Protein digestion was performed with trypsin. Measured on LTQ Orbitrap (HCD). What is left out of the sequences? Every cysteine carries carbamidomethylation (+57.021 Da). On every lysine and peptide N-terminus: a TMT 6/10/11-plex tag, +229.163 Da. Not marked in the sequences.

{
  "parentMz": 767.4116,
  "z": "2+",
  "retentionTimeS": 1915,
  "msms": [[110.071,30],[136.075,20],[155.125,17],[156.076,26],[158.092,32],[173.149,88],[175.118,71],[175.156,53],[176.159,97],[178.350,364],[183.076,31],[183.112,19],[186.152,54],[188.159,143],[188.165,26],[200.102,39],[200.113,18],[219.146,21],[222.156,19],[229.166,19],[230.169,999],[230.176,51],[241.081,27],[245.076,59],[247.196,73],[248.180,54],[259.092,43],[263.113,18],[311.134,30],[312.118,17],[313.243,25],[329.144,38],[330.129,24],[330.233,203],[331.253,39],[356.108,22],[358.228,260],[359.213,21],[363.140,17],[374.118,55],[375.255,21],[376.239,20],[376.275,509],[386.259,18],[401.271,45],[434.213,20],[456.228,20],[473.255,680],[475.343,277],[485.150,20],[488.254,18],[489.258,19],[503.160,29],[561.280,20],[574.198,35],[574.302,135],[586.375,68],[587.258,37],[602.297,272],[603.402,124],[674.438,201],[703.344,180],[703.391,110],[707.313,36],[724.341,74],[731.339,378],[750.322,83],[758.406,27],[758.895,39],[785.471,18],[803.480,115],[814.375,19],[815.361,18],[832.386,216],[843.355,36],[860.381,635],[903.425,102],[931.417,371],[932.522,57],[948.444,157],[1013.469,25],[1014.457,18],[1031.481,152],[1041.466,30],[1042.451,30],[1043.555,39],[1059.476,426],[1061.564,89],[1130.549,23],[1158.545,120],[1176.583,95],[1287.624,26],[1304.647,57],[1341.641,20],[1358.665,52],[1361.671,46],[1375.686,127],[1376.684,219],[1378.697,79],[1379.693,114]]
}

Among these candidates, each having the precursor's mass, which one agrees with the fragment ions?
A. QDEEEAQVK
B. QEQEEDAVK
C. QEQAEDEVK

A = QDEEEAQVK. Match counts for b and y ions: 16 for A, 6 for B and 6 for C.

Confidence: 99%
Assignments: 376.28 -> y1 +K; 475.34 -> y2 +V; 603.40 -> y3 +Q; 674.44 -> y4 +A; 803.48 -> y5 +E; 932.52 -> y6 +E; 1061.56 -> y7 +E; 1176.58 -> y8 +D; 358.23 -> b1 +Q; 473.26 -> b2 +D; 602.30 -> b3 +E; 731.34 -> b4 +E; 860.38 -> b5 +E; 931.42 -> b6 +A; 1059.48 -> b7 +Q; 1158.55 -> b8 +V; 586.38 -> y3-NH3; 785.47 -> y5-H2O; 1043.56 -> y7-H2O; 456.23 -> b2-NH3; 843.36 -> b5-NH3; 1041.47 -> b7-H2O; 1042.45 -> b7-NH3; 330.23 -> a1; 574.30 -> a3; 703.34 -> a4; 832.39 -> a5; 903.43 -> a6; 1031.48 -> a7; 1130.55 -> a8; 758.41 -> prec-H2O^2; 758.90 -> prec-NH3^2; 200.10 -> int AQ; 241.08 -> int EE-H2O; 245.08 -> int DE; 259.09 -> int EE; 311.13 -> int EAQ-H2O; 312.12 -> int EEA-H2O; 329.14 -> int EAQ; 330.13 -> int EEA; 356.11 -> int DEE-H2O; 374.12 -> int DEE; 503.16 -> int DEEE; 230.17 -> intact tag